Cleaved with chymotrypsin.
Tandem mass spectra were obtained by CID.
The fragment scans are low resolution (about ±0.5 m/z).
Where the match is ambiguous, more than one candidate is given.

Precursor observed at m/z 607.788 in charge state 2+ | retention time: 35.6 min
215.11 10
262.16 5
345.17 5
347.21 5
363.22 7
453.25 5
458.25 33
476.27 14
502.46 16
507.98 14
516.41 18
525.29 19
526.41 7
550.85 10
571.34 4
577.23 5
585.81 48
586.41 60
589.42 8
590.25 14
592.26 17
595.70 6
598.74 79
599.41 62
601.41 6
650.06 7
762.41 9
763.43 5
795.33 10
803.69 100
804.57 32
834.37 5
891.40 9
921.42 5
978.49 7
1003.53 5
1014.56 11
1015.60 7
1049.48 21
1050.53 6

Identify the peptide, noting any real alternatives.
{"KYQEGGVESAF": "99%"}

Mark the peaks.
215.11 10 unknown
262.16 5 unknown
345.17 5 unknown
347.21 5 unknown
363.22 7 unknown
453.25 5 y4
458.25 33 unknown
476.27 14 unknown
502.46 16 unknown
507.98 14 unknown
516.41 18 b10-18^2+
525.29 19 b10^2+
526.41 7 unknown
550.85 10 unknown
571.34 4 unknown
577.23 5 unknown
585.81 48 unknown
586.41 60 unknown
589.42 8 unknown
590.25 14 unknown
592.26 17 unknown
595.70 6 unknown
598.74 79 p-18^2+
599.41 62 unknown
601.41 6 unknown
650.06 7 unknown
762.41 9 b7
763.43 5 b7 isotope
795.33 10 y8
803.69 100 unknown
804.57 32 unknown
834.37 5 unknown
891.40 9 b8
921.42 5 unknown
978.49 7 b9
1003.53 5 unknown
1014.56 11 unknown
1015.60 7 unknown
1049.48 21 b10
1050.53 6 b10 isotope

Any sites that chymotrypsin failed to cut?
1 in total, after Y2.

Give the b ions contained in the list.
b7, b8, b9 and b10.

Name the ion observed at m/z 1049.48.
The signal at m/z 1049.48 corresponds to b10, namely the first 10 residues (KYQEGGVESA), charge 1+.

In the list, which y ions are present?
y4 and y8.